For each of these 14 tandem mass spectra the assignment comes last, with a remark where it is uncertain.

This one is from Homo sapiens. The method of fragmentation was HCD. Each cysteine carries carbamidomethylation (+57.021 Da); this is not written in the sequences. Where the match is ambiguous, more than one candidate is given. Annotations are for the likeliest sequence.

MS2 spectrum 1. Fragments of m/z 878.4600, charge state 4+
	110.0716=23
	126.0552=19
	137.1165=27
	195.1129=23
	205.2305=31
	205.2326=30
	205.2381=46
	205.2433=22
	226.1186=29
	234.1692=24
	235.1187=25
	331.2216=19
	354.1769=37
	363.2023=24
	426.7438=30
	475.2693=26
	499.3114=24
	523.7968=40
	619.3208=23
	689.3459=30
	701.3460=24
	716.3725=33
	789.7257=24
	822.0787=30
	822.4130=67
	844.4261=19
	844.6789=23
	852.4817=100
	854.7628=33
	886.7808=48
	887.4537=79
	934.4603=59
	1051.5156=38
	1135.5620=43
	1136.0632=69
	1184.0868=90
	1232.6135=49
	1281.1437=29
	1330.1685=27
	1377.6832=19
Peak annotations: none
Leading candidate: QAAPPPPPPPPPPPAPASEPKGGLTSPIFCSTKPK, uncertain, 50%; alternatively other, uncertain, 50%
Precursor neutral mass: 3509.811 Da

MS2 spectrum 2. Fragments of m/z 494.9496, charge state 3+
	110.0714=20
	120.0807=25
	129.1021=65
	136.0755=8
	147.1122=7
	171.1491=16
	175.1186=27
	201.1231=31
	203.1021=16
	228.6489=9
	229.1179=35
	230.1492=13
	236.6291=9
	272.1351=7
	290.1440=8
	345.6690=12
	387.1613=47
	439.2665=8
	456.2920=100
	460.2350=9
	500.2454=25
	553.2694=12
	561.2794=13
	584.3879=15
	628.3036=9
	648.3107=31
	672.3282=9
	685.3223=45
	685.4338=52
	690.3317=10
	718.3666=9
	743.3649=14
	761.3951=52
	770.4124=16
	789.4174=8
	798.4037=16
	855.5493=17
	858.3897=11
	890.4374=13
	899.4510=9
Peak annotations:
175.1186,y1
456.2920,y4
228.6489,y4 2+
584.3879,y5
685.4338,y6
272.1351,b2
387.1613,b3
500.2454,b4
628.3036,b5
685.3223,b6
798.4037,b7
899.4510,b8
439.2665,y4-NH3
770.4124,a7
201.1231,int(N(+0.98)I-CO)
229.1179,int(N(+0.98)I)
230.1492,int(TK)
Leading candidate: RDN(+0.98)IQGITKPAIR, secure, 99%
Calculated monoisotopic mass: 1481.8314 Da
Taxon: Homo sapiens
Precursor neutral mass: 1481.827 Da

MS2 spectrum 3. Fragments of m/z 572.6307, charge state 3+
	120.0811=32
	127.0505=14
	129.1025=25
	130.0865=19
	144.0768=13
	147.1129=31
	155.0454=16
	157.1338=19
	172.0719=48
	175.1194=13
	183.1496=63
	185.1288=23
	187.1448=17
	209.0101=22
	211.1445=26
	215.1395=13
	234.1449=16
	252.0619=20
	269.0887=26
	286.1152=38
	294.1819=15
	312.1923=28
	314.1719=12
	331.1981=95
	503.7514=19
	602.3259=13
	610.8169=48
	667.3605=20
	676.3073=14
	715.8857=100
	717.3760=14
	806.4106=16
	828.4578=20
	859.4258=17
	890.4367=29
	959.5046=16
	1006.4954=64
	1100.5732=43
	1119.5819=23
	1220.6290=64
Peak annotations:
147.1129,y1
234.1449,y2
331.1981,y3
602.3259,y5
859.4258,y7
1006.4954,y8
503.7514,y8 2+
1119.5819,y9
1220.6290,y10
610.8169,y10 2+
667.3605,y11 2+
715.8857,y12 2+
172.0719,b2
286.1152,b3
129.1025,y1-H2O
130.0865,y1-NH3
314.1719,y3-NH3
155.0454,b2-NH3
269.0887,b3-NH3
144.0768,a2
183.1496,int(PI-CO)
187.1448,int(IT-CO)
211.1445,int(PI)
215.1395,int(IT)
294.1819,int(PIT-H2O)
312.1923,int(PIT)
120.0811,imm F
Leading candidate: NGNPITIFQERDPSK, secure, 99%
Calculated monoisotopic mass: 1714.8638 Da
Taxon: Homo sapiens
Precursor neutral mass: 1714.870 Da

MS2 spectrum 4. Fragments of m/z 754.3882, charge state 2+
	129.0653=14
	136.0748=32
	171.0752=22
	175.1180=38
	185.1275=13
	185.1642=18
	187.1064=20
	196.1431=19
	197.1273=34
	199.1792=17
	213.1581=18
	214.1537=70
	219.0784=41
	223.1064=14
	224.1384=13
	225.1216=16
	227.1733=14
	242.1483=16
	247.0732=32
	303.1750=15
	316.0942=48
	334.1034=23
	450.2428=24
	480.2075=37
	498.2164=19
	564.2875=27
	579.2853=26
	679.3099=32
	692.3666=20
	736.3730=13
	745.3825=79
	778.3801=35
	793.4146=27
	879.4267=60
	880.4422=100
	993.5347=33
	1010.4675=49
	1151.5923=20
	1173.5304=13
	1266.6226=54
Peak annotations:
175.1180,y1
303.1750,y2
450.2428,y3
579.2853,y4
692.3666,y5
793.4146,y6
880.4422,y7
993.5347,y8
1151.5923,y10
1266.6226,y11
242.1483,b2
224.1384,b2-H2O
225.1216,b2-NH3
498.2164,b5-NH3
214.1537,a2
745.3825,p-H2O 2+
Leading candidate: QIDGTLSTIEFQR, secure, 99%
Calculated monoisotopic mass: 1506.7678 Da
Precursor neutral mass: 1506.762 Da
Likely also present: DMSYMTVDNFQR [z=2] - b2 247.0732, b3 334.1034, y4 564.2875, y5 679.3099, y6 778.3801, y7 879.4267, y8 1010.4675, y9 1173.5304

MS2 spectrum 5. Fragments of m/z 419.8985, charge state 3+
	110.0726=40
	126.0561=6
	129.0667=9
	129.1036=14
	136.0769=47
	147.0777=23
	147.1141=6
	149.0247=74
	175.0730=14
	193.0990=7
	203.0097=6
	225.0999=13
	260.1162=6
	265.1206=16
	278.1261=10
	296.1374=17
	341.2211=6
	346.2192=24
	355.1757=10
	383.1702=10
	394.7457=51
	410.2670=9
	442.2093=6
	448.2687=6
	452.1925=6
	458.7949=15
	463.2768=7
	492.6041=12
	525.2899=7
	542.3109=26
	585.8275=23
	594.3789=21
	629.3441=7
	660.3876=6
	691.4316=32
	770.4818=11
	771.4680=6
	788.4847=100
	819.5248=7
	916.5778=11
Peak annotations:
147.1141,y1
341.2211,y3
594.3789,y5
691.4316,y6
346.2192,y6 2+
788.4847,y7
394.7457,y7 2+
463.2768,y8 2+
542.3109,y10 2+
585.8275,y11 2+
175.0730,b2
129.1036,y1-H2O
452.1925,b5-H2O
147.0777,a2
629.3441,p 2+
225.0999,int(SH)
278.1261,int(ASH-H2O)
296.1374,int(ASH)
383.1702,int(SASH)
448.2687,int(PPPR)
110.0726,imm H
Leading candidate: SSASHPPPRPPK, secure, 99%
Calculated monoisotopic mass: 1256.6626 Da
Taxon: Homo sapiens
Precursor neutral mass: 1256.674 Da

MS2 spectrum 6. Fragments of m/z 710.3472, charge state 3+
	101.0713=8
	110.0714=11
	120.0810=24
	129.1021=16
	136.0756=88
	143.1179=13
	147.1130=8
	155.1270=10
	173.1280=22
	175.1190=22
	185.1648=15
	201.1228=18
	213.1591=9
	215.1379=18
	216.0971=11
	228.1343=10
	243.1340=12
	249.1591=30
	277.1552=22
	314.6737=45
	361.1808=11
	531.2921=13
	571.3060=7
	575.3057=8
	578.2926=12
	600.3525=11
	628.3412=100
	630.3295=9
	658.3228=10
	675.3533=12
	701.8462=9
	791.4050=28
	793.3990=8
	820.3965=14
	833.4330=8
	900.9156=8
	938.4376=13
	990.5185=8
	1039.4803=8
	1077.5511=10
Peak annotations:
175.1190,y1
361.1808,y3
531.2921,y5
628.3412,y6
314.6737,y6 2+
791.4050,y7
938.4376,y8
1039.4803,y9
277.1552,b2
675.3533,b6
658.3228,b6-NH3
249.1591,a2
173.1280,int(LS-CO)
185.1648,int(VL-CO)
201.1228,int(LS)
213.1591,int(VL)
216.0971,int(GGT)
136.0756,imm Y
Leading candidate: LYANNVLSGGTTM(+15.99)YPGIADR, probable, 90%
Calculated monoisotopic mass: 2128.0259 Da
Precursor neutral mass: 2128.020 Da

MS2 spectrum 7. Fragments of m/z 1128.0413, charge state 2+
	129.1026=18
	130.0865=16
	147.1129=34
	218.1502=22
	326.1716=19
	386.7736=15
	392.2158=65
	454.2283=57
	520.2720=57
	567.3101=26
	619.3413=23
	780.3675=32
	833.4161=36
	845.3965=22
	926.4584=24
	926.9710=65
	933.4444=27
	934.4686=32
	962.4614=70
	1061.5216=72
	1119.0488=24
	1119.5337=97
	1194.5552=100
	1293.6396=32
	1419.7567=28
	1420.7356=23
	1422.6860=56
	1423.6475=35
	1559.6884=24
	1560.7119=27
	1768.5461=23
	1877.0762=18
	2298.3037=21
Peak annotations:
147.1129,y1
218.1502,y2
392.2158,y4
520.2720,y5
619.3413,y6
1194.5552,y12
1293.6396,y13
1422.6860,y14
780.3675,y15 2+
326.1716,b3
454.2283,b4
567.3101,b5
833.4161,b7
962.4614,b8
1061.5216,b9
129.1026,y1-H2O
130.0865,y1-NH3
934.4686,a8
1119.0488,p-H2O 2+
1119.5337,p-NH3 2+
Leading candidate: (-17.03)-QITQIEHEVSSSGQEVQSSAK, secure, 99%
Calculated monoisotopic mass: 2254.0713 Da
Taxon: Homo sapiens
Precursor neutral mass: 2254.068 Da

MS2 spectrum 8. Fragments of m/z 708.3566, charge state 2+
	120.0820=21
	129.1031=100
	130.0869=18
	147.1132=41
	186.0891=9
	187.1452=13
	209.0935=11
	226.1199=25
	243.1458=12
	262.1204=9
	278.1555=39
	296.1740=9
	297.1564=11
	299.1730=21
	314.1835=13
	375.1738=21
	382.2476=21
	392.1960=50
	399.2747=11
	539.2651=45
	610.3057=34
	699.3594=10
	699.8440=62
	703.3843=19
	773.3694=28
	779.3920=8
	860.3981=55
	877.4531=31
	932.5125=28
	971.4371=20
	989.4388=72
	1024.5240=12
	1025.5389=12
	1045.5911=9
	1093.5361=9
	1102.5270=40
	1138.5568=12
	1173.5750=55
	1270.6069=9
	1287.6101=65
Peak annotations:
147.1132,y1
278.1555,y2
392.1960,y3
539.2651,y4
610.3057,y5
773.3694,y6
860.3981,y7
989.4388,y8
1102.5270,y9
1173.5750,y10
1287.6101,y11
243.1458,b2
314.1835,b3
877.4531,b8
1024.5240,b9
1138.5568,b10
129.1031,y1-H2O
130.0869,y1-NH3
375.1738,y3-NH3
971.4371,y8-H2O
226.1199,b2-NH3
296.1740,b3-H2O
297.1564,b3-NH3
699.3594,p-H2O 2+
699.8440,p-NH3 2+
186.0891,int(NA)
262.1204,int(FN)
299.1730,int(NAL)
120.0820,imm F
Leading candidate: KNALESYAFNMK, secure, 99%
Calculated monoisotopic mass: 1414.6915 Da
Precursor neutral mass: 1414.699 Da

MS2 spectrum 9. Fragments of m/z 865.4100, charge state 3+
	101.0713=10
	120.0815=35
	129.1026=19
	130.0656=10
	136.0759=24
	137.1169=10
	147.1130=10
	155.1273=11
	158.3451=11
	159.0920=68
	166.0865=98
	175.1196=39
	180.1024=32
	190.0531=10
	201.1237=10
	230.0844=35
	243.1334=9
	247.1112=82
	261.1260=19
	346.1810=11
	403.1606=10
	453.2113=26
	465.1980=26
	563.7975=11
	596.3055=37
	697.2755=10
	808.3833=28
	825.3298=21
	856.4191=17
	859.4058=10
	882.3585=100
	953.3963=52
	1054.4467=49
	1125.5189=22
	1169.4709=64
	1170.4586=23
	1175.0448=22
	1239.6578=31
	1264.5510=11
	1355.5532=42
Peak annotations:
175.1196,y1
453.2113,y3
697.2755,y5
825.3298,y6
882.3585,y7
953.3963,y8
1054.4467,y9
1169.4709,y10
1355.5532,y11
247.1112,b2
346.1810,b3
563.7975,b11 2+
1239.6578,b12
859.4058,p-H2O 3+
403.1606,int(WDT)
101.0713,imm Q
136.0759,imm Y
159.0920,imm W
Leading candidate: VM(+15.99)VDGKPVNLGLWDTAGQEDYDR, secure, 99%
Calculated monoisotopic mass: 2593.2119 Da
Precursor neutral mass: 2593.208 Da

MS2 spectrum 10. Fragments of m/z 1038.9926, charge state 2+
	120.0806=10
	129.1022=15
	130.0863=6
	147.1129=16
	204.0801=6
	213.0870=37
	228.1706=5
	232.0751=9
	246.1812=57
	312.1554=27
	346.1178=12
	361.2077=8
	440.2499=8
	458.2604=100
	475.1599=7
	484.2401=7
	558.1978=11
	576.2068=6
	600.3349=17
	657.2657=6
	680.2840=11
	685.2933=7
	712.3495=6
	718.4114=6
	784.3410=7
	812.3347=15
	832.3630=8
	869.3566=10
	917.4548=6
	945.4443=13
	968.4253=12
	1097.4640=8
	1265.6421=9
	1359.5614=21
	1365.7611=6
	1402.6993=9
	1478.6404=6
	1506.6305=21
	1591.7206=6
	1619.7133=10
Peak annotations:
147.1129,y1
246.1812,y2
361.2077,y3
458.2604,y4
718.4114,y6
1265.6421,y11
1402.6993,y12
232.0751,b2
346.1178,b3
475.1599,b4
576.2068,b5
812.3347,b7
869.3566,b8
968.4253,b9
1097.4640,b10
1359.5614,b12
680.2840,b12 2+
1506.6305,b13
1619.7133,b14
129.1022,y1-H2O
130.0863,y1-NH3
228.1706,y2-H2O
440.2499,y4-H2O
558.1978,b5-H2O
657.2657,b6-H2O
204.0801,a2
784.3410,a7
1478.6404,a13
1591.7206,a14
213.0870,int(PD)
312.1554,int(PDV)
120.0806,imm F
Leading candidate: CANETVHGVEFDFIPDVK, secure, 99%
Calculated monoisotopic mass: 2075.9622 Da
Taxon: Homo sapiens
Precursor neutral mass: 2075.971 Da

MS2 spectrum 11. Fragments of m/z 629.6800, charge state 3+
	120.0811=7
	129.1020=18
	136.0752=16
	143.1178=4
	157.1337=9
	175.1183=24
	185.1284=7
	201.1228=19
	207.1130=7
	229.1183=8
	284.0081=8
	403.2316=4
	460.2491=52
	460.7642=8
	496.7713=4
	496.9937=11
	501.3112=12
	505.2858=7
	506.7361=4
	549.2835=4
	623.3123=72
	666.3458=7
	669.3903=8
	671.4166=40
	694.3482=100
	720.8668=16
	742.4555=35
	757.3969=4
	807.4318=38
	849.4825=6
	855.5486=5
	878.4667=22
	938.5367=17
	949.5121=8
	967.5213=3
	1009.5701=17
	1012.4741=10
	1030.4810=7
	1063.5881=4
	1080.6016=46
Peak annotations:
175.1183,y1
403.2316,y3
460.2491,y4
623.3123,y5
694.3482,y6
807.4318,y7
878.4667,y8
949.5121,y9
157.1337,int(AI-CO)
185.1284,int(AI)
201.1228,int(LD-CO)
229.1183,int(LD)
136.0752,imm Y
Leading candidate: (+43.01)-RIINEPTAAAIAYGLDR, probable, 90%
Calculated monoisotopic mass: 1886.0010 Da
Precursor neutral mass: 1886.018 Da

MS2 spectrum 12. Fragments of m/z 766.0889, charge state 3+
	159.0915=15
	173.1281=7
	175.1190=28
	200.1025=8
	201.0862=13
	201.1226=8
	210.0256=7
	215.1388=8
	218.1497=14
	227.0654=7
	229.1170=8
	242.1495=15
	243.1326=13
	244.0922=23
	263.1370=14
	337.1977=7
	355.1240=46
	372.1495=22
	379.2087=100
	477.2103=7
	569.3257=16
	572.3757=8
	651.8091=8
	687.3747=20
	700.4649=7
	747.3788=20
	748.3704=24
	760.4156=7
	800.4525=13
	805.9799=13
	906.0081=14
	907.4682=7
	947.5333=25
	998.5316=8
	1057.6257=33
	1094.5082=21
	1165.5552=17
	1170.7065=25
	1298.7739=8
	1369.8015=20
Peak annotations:
218.1497,y2
572.3757,y5
700.4649,y6
1057.6257,y9
1170.7065,y10
1298.7739,y11
1369.8015,y12
805.9799,y14 2+
906.0081,y16 2+
244.0922,b2
372.1495,b3
201.1226,y2-NH3
227.0654,b2-NH3
355.1240,b3-NH3
Leading candidate: QDQIAELQAQIDELKLQLAK isolated at M+1, probable, 90%
Calculated monoisotopic mass: 2294.2482 Da
Taxon: Homo sapiens
Precursor neutral mass: 2295.245 Da (M+1 peak)

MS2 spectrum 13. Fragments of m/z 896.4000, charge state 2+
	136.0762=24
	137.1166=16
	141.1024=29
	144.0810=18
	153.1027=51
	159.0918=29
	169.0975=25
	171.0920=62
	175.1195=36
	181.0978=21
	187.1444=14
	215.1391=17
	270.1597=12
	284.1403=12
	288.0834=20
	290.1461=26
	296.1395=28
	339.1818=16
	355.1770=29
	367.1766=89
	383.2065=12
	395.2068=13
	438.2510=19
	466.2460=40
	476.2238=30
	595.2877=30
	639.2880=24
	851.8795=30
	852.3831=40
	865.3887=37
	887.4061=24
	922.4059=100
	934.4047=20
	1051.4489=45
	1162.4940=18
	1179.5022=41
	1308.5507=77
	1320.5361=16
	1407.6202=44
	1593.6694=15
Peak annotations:
175.1195,y1
290.1461,y2
476.2238,y3
639.2880,y4
865.3887,y6
922.4059,y7
1051.4489,y8
1179.5022,y9
1308.5507,y10
1407.6202,y11
1162.4940,y9-NH3
887.4061,p-H2O 2+
136.0762,imm Y
159.0918,imm W
Leading candidate: (+42.01)-RWVEQEGPEYWDR, probable, 90%
Calculated monoisotopic mass: 1790.8012 Da
Precursor neutral mass: 1790.785 Da

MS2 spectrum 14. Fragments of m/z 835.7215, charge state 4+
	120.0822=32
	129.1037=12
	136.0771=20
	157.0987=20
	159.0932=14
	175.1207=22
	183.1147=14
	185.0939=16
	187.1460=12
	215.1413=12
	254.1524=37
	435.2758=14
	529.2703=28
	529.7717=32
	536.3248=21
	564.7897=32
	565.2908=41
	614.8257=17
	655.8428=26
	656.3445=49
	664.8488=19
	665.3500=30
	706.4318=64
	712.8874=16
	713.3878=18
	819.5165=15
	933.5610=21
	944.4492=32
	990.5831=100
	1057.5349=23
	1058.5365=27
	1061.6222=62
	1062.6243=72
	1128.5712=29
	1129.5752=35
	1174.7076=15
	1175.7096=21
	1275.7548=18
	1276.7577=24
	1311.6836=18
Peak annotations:
175.1207,y1
435.2758,y3
536.3248,y4
706.4318,y6
819.5165,y7
933.5610,y8
990.5831,y9
1061.6222,y10
1174.7076,y11
1275.7548,y12
120.0822,imm F
1062.6243,y10 isotope
1175.7096,y11 isotope
1276.7577,y12 isotope
Leading candidate: (+43.01)-SLPDAKAKSPPTMVDSLLAVTLAGNLGLTFLR, probable, 90%
Calculated monoisotopic mass: 3338.8272 Da
Taxon: Homo sapiens
Precursor neutral mass: 3338.857 Da